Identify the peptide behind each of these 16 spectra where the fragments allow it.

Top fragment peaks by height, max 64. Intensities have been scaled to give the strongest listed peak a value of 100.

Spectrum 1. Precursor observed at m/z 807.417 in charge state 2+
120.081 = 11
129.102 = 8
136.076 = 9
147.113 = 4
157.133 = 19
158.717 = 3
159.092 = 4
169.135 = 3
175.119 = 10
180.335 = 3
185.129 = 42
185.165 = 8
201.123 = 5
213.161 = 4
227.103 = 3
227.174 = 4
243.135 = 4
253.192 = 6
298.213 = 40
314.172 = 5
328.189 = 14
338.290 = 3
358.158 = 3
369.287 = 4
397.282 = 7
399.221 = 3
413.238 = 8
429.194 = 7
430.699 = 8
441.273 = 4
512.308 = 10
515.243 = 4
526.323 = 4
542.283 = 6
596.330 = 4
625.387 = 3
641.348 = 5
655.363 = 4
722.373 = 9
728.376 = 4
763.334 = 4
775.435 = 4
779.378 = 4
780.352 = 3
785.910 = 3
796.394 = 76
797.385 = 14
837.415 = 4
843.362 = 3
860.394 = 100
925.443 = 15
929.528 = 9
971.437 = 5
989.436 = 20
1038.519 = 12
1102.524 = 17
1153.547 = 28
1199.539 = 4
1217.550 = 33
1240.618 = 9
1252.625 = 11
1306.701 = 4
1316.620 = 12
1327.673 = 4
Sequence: AILVDLEPGTM(ox)D(-h2o)SVR
Confidence: about even
Not ruled out: AILVDLEPGT(-h2o)M(ox)DSVR [less likely]; AILVDLEPGTM(ox)DS(-h2o)VR [less likely]
Neutral mass: 1612.819 Da
Fragment annotation for the leading candidate: 157.133 -> a2, 175.119 -> y1, 185.129 -> b2, 185.165 -> int. LV-CO, 213.161 -> int. LV, 227.103 -> int. EP, 227.174 -> int. IL, 243.135 -> int. LE, 298.213 -> b3, 328.189 -> int. LVD, 358.158 -> int. DLE, 369.287 -> a4, 397.282 -> b4, 430.699 -> y8 2+, 441.273 -> int. ILVD, 512.308 -> b5, 625.387 -> b6, 763.334 -> y7, 796.394 -> y8-CH4SO, 843.362 -> y8-NH3, 860.394 -> y8, 925.443 -> y9-CH4SO, 971.437 -> y9-H2O, 989.436 -> y9, 1038.519 -> y10-CH4SO, 1102.524 -> y10, 1153.547 -> y11-CH4SO, 1199.539 -> y11-H2O, 1217.550 -> y11, 1252.625 -> y12-CH4SO, 1316.620 -> y12

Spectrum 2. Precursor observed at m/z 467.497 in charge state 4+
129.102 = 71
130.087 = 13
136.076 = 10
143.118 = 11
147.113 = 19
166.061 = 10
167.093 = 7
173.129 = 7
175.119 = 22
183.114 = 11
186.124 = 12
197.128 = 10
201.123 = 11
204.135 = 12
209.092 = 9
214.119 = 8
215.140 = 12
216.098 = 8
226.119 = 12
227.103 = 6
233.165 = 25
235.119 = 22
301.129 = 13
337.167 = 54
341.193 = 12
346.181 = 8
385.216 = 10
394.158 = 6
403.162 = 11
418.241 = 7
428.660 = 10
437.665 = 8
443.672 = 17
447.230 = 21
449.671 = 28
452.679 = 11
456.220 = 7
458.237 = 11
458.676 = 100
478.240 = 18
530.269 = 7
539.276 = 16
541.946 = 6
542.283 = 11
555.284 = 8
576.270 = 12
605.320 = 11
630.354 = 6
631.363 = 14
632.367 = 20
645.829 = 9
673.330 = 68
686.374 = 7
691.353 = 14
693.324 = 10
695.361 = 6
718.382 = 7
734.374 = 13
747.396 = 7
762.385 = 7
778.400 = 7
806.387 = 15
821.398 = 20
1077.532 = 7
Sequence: DKPHVNVGTIGH(cam)VDHGK
Confidence: more likely than not
Not ruled out: none in contention
Neutral mass: 1865.959 Da
Fragment annotation: 129.102 -> y1-H2O, 130.087 -> y1-NH3, 147.113 -> y1, 186.124 -> y2-H2O, 204.135 -> y2, 226.119 -> b2-H2O, 227.103 -> b2-NH3, 341.193 -> y3, 346.181 -> b6 2+, 456.220 -> y4, 478.240 -> b4, 530.269 -> y10-H2O 2+, 539.276 -> y10 2+, 541.946 -> y15 3+, 542.283 -> y15 3+ M+1, 555.284 -> y5, 645.829 -> y12 2+, 673.330 -> b6-H2O, 691.353 -> b6, 695.361 -> y13 2+, 806.387 -> y7, 1077.532 -> y10

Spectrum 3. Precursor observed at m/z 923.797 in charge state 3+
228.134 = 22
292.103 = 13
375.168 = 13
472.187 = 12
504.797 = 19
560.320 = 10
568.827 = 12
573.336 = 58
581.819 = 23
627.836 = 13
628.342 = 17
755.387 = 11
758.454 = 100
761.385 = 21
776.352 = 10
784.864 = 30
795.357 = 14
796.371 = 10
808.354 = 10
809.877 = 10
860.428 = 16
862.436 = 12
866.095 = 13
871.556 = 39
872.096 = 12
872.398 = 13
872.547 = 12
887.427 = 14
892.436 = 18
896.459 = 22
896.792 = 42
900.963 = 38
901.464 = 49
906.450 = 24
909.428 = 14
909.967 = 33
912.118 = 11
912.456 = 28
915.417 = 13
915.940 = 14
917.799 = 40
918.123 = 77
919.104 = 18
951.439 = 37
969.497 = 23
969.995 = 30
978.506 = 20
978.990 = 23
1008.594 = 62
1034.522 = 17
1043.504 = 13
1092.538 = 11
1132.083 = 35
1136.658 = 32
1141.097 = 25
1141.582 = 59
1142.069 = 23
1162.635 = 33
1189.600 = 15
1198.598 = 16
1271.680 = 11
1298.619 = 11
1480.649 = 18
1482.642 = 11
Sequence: GVAM(ox)NPVEHPFGGGNH(ox)QHIGKPSTIR
Confidence: less likely
Not ruled out: GVAM(ox)NPVEHP(ox)FGGGNHQHIGKPSTIR [less likely]
Neutral mass: 2768.369 Da
Fragment annotation for the leading candidate: 228.134 -> b3, 375.168 -> b4, 472.187 -> b5-NH3, 504.797 -> y9 2+, 560.320 -> y10-NH3 2+, 568.827 -> y10 2+, 573.336 -> y5, 758.454 -> y7, 796.371 -> b8-H2O, 808.354 -> b16-H2O 2+, 872.398 -> b17-H2O 2+, 900.963 -> y17-H2O 2+, 901.464 -> y17-NH3 2+, 909.967 -> y17 2+, 917.799 -> precursor-H2O 3+, 918.123 -> precursor-NH3 3+, 951.439 -> b9, 969.497 -> y18-H2O 2+, 969.995 -> y18-NH3 2+, 978.506 -> y18 2+, 1008.594 -> y9, 1034.522 -> y19-NH3 2+, 1092.538 -> y20 2+, 1132.083 -> y21-H2O 2+, 1136.658 -> y10, 1141.097 -> y21 2+, 1189.600 -> y22-NH3 2+, 1271.680 -> y11-H2O, 1298.619 -> y24-NH3 2+, 1480.649 -> b15

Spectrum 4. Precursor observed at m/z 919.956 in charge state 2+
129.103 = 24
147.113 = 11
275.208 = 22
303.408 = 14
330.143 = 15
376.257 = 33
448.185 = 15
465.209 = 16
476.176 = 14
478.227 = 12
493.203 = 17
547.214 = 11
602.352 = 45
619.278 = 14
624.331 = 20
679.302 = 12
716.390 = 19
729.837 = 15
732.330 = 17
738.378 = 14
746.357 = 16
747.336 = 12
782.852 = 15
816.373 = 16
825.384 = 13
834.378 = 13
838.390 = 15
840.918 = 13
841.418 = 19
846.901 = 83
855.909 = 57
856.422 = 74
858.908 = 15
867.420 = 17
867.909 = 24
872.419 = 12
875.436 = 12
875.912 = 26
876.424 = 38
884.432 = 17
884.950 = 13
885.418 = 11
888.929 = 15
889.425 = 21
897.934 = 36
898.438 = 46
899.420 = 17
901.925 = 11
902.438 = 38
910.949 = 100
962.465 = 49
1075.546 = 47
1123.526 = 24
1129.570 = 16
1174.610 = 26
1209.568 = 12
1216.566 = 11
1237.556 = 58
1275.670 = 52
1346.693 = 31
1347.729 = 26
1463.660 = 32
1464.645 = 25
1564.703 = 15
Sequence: no reliable match
Neutral mass: 1837.897 Da

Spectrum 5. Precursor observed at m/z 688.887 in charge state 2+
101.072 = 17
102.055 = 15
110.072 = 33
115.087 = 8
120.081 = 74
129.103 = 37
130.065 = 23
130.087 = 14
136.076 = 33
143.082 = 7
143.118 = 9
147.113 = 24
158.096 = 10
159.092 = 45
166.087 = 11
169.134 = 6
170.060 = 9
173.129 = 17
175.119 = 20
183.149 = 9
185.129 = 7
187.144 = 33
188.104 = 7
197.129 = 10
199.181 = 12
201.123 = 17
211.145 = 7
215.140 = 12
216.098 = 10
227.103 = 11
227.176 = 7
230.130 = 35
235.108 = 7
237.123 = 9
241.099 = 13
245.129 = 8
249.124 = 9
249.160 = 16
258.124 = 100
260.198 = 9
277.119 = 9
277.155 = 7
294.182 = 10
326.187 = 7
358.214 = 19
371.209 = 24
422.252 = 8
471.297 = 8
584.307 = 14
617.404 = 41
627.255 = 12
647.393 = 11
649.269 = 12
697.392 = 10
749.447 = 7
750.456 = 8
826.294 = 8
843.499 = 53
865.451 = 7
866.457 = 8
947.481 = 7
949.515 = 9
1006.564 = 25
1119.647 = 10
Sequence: WAIYPEPFLIK
Confidence: almost certain
Not ruled out: none in contention
Theoretical neutral mass: 1375.7540 Da; Explained intensity: 61%; Organism: Homo sapiens; Neutral mass: 1375.759 Da
Fragment annotation: 102.055 -> immonium E, 120.081 -> immonium F, 129.103 -> y1-H2O, 130.087 -> y1-NH3, 136.076 -> immonium Y, 147.113 -> y1, 159.092 -> immonium W, 185.129 -> int. AI, 199.181 -> int. LI-CO, 227.103 -> int. PE, 227.176 -> int. LI, 230.130 -> a2, 245.129 -> int. PF, 249.160 -> int. IY-CO, 258.124 -> b2, 260.198 -> y2, 277.155 -> int. IY, 358.214 -> int. PFL, 371.209 -> b3, 422.252 -> y7 2+, 471.297 -> int. PFLI, 584.307 -> int. PEPFL, 617.404 -> y5, 697.392 -> int. PEPFLI, 843.499 -> y7, 1006.564 -> y8, 1119.647 -> y9

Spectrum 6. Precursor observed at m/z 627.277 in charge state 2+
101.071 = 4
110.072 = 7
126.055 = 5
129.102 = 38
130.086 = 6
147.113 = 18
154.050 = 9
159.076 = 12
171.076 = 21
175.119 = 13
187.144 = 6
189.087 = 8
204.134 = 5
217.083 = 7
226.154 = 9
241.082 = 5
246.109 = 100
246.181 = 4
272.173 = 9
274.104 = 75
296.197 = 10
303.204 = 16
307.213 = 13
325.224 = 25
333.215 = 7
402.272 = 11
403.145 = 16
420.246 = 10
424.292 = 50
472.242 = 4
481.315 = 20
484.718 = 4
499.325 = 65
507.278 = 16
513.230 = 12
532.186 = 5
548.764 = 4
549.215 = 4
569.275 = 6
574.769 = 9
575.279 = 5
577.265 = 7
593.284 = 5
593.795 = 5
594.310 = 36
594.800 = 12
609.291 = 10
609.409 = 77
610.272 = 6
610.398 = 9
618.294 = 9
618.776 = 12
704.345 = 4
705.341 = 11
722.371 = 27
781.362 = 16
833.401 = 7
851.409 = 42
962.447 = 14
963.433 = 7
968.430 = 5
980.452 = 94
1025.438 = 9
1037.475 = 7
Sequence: SE(cam)EEQSSSSVK
Confidence: about even
Not ruled out: (cam)-SEEEQSSSSVK [less likely]
Neutral mass: 1252.539 Da
Fragment annotation for the leading candidate: 101.071 -> immonium Q, 129.102 -> y1-H2O, 130.086 -> y1-NH3, 147.113 -> y1, 246.109 -> a2, 246.181 -> y2, 274.104 -> b2, 333.215 -> y3, 403.145 -> b3, 420.246 -> y4, 507.278 -> y5, 532.186 -> b4, 594.310 -> y6, 705.341 -> y7-NH3, 722.371 -> y7, 833.401 -> y8-H2O, 851.409 -> y8, 962.447 -> y9-H2O, 963.433 -> y9-NH3, 980.452 -> y9

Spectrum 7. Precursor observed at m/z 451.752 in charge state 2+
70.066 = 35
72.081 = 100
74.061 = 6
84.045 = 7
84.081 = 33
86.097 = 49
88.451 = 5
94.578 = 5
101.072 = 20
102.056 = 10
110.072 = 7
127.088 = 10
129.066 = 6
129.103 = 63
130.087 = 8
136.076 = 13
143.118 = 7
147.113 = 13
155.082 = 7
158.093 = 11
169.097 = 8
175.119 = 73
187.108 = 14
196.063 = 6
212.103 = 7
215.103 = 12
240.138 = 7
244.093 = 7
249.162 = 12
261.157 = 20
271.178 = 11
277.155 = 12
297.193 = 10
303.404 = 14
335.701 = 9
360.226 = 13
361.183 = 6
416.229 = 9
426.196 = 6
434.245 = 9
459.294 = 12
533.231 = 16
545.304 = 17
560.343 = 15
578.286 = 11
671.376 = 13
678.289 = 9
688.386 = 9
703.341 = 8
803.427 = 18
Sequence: VDQTVVNK
Confidence: almost certain
Not ruled out: none in contention
Theoretical neutral mass: 901.4869 Da; Explained intensity: 48%; Organism: Homo sapiens; Neutral mass: 901.489 Da
Fragment annotation: 72.081 -> immonium V, 74.061 -> immonium T, 84.045 -> immonium Q-NH3, 84.081 -> immonium K-NH3, 101.072 -> immonium Q, 129.103 -> y1-H2O, 130.087 -> y1-NH3, 147.113 -> y1, 187.108 -> a2, 215.103 -> b2, 261.157 -> y2, 335.701 -> y6-H2O 2+, 360.226 -> y3, 426.196 -> b4-H2O, 459.294 -> y4, 560.343 -> y5, 671.376 -> y6-NH3, 803.427 -> y7

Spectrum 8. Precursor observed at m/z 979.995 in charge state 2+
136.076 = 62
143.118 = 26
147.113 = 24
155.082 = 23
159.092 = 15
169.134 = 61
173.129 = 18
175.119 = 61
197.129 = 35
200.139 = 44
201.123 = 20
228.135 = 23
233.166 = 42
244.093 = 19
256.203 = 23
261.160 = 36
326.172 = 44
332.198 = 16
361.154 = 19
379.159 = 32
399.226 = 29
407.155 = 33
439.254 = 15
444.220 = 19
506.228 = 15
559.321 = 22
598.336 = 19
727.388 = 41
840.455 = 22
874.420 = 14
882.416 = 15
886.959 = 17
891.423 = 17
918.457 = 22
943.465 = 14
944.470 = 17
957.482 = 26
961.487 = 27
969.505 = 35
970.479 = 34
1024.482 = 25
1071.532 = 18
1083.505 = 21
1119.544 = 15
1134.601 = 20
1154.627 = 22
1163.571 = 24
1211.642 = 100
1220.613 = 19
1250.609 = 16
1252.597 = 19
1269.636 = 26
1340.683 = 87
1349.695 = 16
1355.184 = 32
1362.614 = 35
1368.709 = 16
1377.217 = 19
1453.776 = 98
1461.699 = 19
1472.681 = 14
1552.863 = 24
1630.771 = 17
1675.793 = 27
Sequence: ADGYVLEGK(cam)ELEFYLR
Confidence: more likely than not
Not ruled out: none in contention
Neutral mass: 1957.975 Da
Fragment annotation: 136.076 -> immonium Y, 175.119 -> y1, 244.093 -> b3, 379.159 -> a4, 399.226 -> int. VLEG, 407.155 -> b4, 506.228 -> b5, 598.336 -> y4, 727.388 -> y5, 840.455 -> y6, 886.959 -> y14 2+, 944.470 -> y15 2+, 969.505 -> y7, 1119.544 -> b10, 1154.627 -> y8, 1211.642 -> y9, 1340.683 -> y10, 1453.776 -> y11, 1552.863 -> y12

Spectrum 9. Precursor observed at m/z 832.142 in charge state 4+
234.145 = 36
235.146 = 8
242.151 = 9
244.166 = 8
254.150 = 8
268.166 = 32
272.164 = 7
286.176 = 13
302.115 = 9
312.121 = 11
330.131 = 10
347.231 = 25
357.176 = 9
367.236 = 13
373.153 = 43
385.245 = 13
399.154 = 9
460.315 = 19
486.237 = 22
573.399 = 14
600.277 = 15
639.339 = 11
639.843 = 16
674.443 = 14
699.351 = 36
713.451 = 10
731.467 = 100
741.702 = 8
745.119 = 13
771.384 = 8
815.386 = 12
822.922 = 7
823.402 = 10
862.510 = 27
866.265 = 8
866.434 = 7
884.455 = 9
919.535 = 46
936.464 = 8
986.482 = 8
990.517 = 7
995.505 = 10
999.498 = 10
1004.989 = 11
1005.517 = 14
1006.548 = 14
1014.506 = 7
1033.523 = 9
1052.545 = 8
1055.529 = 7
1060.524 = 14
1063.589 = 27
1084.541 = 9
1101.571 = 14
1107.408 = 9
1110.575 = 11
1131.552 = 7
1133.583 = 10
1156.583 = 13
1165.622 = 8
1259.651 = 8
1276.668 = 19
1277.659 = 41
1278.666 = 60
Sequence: EAESC(cam)DC(pam)LQGFQLTHSLGGGTGSGMGTLLISK
Confidence: less likely
Not ruled out: EAESC(cam)DC(pam)LQGFQLTHSLGGGTGSGMGTLLLSK [less likely]
Neutral mass: 3324.539 Da
Fragment annotation for the leading candidate: 234.145 -> y2, 235.146 -> y2 M+1, 242.151 -> int. LQ, 254.150 -> int. GTL-H2O, 272.164 -> int. GTL, 312.121 -> b3-H2O, 330.131 -> b3, 347.231 -> y3, 385.245 -> int. GTLL, 399.154 -> b4-H2O, 460.315 -> y4, 573.399 -> y5, 639.843 -> y14 2+, 674.443 -> y6, 713.451 -> y7-H2O, 731.467 -> y7, 862.510 -> y8, 866.265 -> b7, 919.535 -> y9, 999.498 -> y29 3+, 1006.548 -> y10, 1063.589 -> y11, 1101.571 -> y23-NH3 2+, 1107.408 -> b9, 1278.666 -> y14

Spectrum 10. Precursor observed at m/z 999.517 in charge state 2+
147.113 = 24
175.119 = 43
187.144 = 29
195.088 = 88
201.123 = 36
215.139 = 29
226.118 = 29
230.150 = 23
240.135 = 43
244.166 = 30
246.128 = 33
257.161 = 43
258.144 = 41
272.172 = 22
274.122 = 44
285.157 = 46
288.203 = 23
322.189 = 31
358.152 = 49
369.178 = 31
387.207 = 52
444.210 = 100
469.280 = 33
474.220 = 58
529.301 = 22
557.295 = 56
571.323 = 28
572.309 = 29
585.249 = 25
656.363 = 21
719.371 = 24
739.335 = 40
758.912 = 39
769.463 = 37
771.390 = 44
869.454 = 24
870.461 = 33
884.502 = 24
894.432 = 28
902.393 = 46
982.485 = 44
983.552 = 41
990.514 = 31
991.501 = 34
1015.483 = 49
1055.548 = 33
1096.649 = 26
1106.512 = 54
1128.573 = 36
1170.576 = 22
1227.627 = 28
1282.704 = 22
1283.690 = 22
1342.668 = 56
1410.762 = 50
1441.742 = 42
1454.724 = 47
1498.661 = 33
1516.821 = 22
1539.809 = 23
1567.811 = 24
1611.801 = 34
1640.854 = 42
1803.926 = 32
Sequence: (cam)-VTEGLVDVILYHQPDDK
Confidence: more likely than not
Not ruled out: none in contention
Neutral mass: 1997.019 Da
Fragment annotation: 147.113 -> y1, 230.150 -> a2, 240.135 -> b2-H2O, 258.144 -> b2, 369.178 -> b3-H2O, 444.210 -> b4, 474.220 -> y4, 529.301 -> a5, 557.295 -> b5, 585.249 -> y5-NH3, 656.363 -> b6, 739.335 -> y6, 771.390 -> b7, 870.461 -> b8, 902.393 -> y7, 983.552 -> b9, 990.514 -> precursor-H2O 2+, 1015.483 -> y8, 1128.573 -> y9, 1227.627 -> y10, 1342.668 -> y11, 1441.742 -> y12

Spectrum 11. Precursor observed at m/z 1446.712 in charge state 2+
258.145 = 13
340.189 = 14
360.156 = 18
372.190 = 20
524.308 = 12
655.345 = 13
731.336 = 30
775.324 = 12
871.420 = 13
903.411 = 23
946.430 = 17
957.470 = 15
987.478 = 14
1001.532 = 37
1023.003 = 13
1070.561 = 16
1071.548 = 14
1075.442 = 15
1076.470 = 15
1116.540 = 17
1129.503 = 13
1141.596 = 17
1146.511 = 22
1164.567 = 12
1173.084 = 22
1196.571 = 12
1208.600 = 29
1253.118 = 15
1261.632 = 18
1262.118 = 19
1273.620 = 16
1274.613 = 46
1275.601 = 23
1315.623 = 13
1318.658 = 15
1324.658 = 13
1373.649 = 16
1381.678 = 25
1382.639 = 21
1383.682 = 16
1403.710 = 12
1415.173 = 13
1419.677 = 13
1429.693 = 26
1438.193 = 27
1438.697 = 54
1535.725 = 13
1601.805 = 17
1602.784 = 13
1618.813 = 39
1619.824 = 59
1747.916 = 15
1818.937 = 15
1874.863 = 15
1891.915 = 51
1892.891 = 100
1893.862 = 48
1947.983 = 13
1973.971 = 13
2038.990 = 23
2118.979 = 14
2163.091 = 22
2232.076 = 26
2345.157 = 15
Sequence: SGINPFDSQEAKPYKNDPEILAMTNL
Confidence: highly likely
Not ruled out: none in contention
Theoretical neutral mass: 2891.4011 Da; Explained intensity: 39%; Organism: Homo sapiens; Neutral mass: 2891.409 Da
Fragment annotation: 258.145 -> b3, 340.189 -> int. PEI, 360.156 -> int. PFD, 372.190 -> b4, 524.308 -> int. PEILA, 731.336 -> b7, 946.430 -> b9, 1001.532 -> y9, 1116.540 -> y10, 1146.511 -> b11, 1273.620 -> b23 2+, 1274.613 -> b12, 1315.623 -> b24-NH3 2+, 1438.193 -> precursor-NH3 2+, 1438.697 -> precursor-NH3 2+ M+1, 1601.805 -> y14-NH3, 1618.813 -> y14, 1619.824 -> y14 M+1, 1874.863 -> b17-NH3, 1891.915 -> b17

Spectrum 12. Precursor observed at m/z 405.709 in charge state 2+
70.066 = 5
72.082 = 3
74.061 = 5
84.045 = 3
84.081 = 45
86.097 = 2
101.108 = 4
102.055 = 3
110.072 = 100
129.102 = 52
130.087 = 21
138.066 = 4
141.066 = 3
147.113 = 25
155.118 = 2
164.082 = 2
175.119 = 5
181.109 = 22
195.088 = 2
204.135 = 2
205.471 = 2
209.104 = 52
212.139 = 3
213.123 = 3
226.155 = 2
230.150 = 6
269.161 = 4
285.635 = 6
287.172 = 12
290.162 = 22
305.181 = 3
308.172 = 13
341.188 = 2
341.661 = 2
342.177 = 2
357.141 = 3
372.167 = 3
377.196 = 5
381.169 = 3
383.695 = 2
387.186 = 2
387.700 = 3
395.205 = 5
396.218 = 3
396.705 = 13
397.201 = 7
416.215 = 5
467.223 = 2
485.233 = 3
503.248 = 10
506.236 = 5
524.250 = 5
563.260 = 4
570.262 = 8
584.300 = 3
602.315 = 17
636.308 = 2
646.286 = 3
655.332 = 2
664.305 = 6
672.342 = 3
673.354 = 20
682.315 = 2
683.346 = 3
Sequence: no peptide assigned
Neutral mass: 809.403 Da

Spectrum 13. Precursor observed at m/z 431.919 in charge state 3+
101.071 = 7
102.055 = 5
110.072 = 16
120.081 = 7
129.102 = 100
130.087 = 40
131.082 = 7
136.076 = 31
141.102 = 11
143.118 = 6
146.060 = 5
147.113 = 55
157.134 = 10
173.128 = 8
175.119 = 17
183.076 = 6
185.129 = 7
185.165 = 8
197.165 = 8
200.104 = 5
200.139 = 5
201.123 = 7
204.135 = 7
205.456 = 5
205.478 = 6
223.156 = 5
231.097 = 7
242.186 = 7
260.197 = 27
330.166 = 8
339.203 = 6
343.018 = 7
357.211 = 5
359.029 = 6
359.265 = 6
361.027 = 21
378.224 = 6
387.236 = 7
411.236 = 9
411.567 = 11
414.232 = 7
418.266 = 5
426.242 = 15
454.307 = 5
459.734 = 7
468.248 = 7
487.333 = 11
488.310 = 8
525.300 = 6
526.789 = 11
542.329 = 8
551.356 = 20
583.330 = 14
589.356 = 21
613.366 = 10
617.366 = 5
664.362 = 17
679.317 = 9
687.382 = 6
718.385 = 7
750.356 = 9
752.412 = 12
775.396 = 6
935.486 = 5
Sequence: KIDK(cam)YTEVLK
Confidence: about even
Not ruled out: KID(cam)KYTEVLK [less likely]
Neutral mass: 1292.735 Da
Fragment annotation for the leading candidate: 102.055 -> immonium E, 129.102 -> y1-H2O, 130.087 -> y1-NH3, 136.076 -> immonium Y, 147.113 -> y1, 242.186 -> b2, 260.197 -> y2, 330.166 -> int. TEV, 339.203 -> b3-H2O, 357.211 -> b3, 359.265 -> y3, 414.232 -> int. IDK(cam), 426.242 -> precursor-NH3 3+, 459.734 -> b7-NH3 2+, 468.248 -> b7 2+, 488.310 -> y4, 525.300 -> b4-NH3, 526.789 -> y8 2+, 542.329 -> b4, 583.330 -> y9 2+, 589.356 -> y5, 687.382 -> b5-H2O, 752.412 -> y6, 935.486 -> b7

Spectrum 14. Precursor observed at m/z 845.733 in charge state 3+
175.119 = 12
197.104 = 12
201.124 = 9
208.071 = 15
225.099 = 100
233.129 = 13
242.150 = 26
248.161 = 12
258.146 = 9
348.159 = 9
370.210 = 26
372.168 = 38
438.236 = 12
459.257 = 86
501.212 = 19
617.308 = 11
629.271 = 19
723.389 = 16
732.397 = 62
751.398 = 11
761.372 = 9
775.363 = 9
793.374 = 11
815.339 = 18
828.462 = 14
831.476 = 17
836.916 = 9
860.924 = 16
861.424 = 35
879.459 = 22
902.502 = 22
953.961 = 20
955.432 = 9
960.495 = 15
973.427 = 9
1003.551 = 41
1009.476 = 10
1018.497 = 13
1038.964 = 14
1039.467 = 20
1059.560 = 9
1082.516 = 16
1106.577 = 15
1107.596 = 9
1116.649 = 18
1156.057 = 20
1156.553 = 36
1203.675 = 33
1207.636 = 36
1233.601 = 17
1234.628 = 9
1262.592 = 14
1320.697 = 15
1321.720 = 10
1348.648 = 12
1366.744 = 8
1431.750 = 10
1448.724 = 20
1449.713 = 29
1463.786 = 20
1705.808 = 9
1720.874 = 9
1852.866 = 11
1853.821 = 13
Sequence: SHFEQWGTLTDC(pam)VVMRDPNTK
Confidence: highly likely
Not ruled out: none in contention
Theoretical neutral mass: 2534.1682 Da; Explained intensity: 45%; Neutral mass: 2534.177 Da
Fragment annotation: 197.104 -> a2, 225.099 -> b2, 248.161 -> y2, 372.168 -> b3, 459.257 -> y4, 501.212 -> b4, 617.308 -> y10 2+, 629.271 -> b5, 815.339 -> b6, 860.924 -> y15 2+, 861.424 -> y7, 953.961 -> y16 2+, 960.495 -> y8, 973.427 -> b8, 1009.476 -> y17-NH3 2+, 1038.964 -> b17 2+, 1039.467 -> b17 2+ M+1, 1059.560 -> y9, 1082.516 -> y18 2+, 1156.057 -> y19 2+, 1156.553 -> y19 2+ M+1, 1233.601 -> y10, 1348.648 -> y11

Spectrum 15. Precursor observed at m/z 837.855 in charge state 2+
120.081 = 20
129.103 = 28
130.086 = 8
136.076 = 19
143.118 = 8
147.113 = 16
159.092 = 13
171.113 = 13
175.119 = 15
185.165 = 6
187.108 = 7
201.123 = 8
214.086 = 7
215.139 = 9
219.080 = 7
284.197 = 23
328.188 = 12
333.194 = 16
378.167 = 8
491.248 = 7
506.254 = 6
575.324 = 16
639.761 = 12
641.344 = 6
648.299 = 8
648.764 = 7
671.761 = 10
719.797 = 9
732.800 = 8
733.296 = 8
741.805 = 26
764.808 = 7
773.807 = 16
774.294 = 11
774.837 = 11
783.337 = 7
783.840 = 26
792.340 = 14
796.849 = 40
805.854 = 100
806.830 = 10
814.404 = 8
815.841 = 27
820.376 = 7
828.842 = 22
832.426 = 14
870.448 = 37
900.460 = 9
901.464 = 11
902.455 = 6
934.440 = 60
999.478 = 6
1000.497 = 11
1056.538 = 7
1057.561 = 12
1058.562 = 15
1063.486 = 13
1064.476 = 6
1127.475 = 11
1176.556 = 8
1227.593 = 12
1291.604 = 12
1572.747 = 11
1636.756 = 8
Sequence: M(ox)ATEVAADALGEEWK, carrying a calcium ion in place of two protons (+37.947 Da) at an undetermined site
Confidence: about even
Not ruled out: none in contention
Neutral mass: 1673.695 Da
Fragment annotation: 129.103 -> y1-H2O, 130.086 -> y1-NH3, 147.113 -> y1, 159.092 -> immonium W, 219.080 -> b2, 333.194 -> y2, 648.299 -> y5, 805.854 -> precursor-CH4SO 2+, 814.404 -> y7-H2O, 828.842 -> precursor-H2O 2+, 832.426 -> y7, 1127.475 -> y10

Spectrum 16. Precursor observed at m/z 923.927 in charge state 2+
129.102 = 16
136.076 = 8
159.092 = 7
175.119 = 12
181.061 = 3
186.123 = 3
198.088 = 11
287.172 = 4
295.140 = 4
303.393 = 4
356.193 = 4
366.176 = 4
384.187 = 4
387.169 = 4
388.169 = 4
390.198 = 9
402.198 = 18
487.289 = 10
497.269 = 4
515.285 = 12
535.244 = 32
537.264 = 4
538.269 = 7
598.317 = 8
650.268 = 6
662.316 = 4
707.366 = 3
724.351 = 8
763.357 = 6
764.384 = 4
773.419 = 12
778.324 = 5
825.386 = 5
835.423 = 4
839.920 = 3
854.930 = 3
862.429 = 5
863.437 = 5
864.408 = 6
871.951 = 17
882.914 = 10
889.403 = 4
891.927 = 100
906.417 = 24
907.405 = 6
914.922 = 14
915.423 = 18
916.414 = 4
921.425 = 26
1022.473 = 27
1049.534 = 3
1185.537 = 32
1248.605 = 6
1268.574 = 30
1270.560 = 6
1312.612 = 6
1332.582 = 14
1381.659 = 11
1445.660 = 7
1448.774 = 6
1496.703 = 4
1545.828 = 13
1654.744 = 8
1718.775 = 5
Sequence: KGTDIM(ox)YTGTLDC(pam)WR
Confidence: more likely than not
Not ruled out: none in contention
Neutral mass: 1845.839 Da
Fragment annotation: 136.076 -> immonium Y, 159.092 -> immonium W, 175.119 -> y1, 186.123 -> b2, 287.172 -> b3, 384.187 -> b4-H2O, 402.198 -> b4, 487.289 -> a5, 497.269 -> b5-H2O, 515.285 -> b5, 535.244 -> y3, 598.317 -> b6-CH4SO, 650.268 -> y4, 662.316 -> b6, 763.357 -> y5, 825.386 -> b7, 862.429 -> b8-CH4SO, 864.408 -> y6, 891.927 -> precursor-CH4SO 2+, 914.922 -> precursor-H2O 2+, 915.423 -> precursor-NH3 2+, 921.425 -> y7, 1022.473 -> y8, 1185.537 -> y9, 1248.605 -> b12-CH4SO, 1268.574 -> y10-CH4SO, 1312.612 -> b12, 1332.582 -> y10, 1381.659 -> y11-CH4SO, 1445.660 -> y11, 1654.744 -> b14-H2O, 1718.775 -> y14

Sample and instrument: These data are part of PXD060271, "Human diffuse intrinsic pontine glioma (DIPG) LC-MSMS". Sample: Homo sapiens. Whole cell lysates pulled down with anti-Flag affinity gel; eluates run on SDS-PAGE, Coomassie-stained, all bands excised and in-gel digested; LC-MS/MS on Q Exactive HF; proteins searched against human UniProt at 1% FDR. Conditions of this sample: material: cells; extract: anti-Flag immunoprecipitation. For digestion, trypsin was used. Fragmentation by HCD; spectra measured on Q Exactive HF.